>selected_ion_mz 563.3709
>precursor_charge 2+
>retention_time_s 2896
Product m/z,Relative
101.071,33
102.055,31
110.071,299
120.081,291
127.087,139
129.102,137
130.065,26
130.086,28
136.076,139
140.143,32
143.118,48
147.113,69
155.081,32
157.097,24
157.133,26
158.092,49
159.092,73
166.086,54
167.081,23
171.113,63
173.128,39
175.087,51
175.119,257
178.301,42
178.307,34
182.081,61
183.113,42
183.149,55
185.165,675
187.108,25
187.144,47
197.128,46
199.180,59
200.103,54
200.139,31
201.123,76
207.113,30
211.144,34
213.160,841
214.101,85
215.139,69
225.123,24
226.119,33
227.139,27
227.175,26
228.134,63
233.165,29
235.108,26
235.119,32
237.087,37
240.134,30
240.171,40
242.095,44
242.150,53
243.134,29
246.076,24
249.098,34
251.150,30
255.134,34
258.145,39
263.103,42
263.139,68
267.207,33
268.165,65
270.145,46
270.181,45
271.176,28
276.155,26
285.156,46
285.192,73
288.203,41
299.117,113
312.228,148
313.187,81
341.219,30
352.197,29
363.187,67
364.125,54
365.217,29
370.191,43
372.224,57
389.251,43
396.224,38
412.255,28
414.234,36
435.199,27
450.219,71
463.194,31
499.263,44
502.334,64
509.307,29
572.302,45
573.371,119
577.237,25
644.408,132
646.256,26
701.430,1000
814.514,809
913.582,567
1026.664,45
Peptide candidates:
* VLVIGAAITLR (confident, 99%)
Modified residues: none
Precursor error: -0.8 ppm
Matched intensity: 58%
Backbone bonds with an ion: 10 of 10
Protein: transketolase (O3P69_006009, A0AAW0U555)
Neutral mass: 1124.727 Da
Ion assignments:
- y1, 175.119
- y2, 288.203
- y3, 389.251
- y4, 502.334
- y5, 573.371
- y6, 644.408
- y7, 701.430
- y8, 814.514
- y9, 913.582
- y10, 1026.664
- b2, 213.160
- b3, 312.228
- y1-NH3, 158.092
- y2-NH3, 271.176
- y3-NH3, 372.224
- a2, 185.165
- int(IG-CO), 143.118
- int(IG), 171.113
- int(IT-CO), 187.144
- int(IT-H2O), 197.128
- int(GAA), 200.103
- int(IT), 215.139
- int(IGA), 242.150
- int(VIG), 270.181
- int(IGAA), 313.187
- int(VIGA), 341.219

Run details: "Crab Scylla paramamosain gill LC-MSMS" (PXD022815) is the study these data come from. The sample was prepared from Scylla paramamosain. Proteolysis was carried out with trypsin. Data were collected with HCD fragmentation on Orbitrap Fusion Lumos.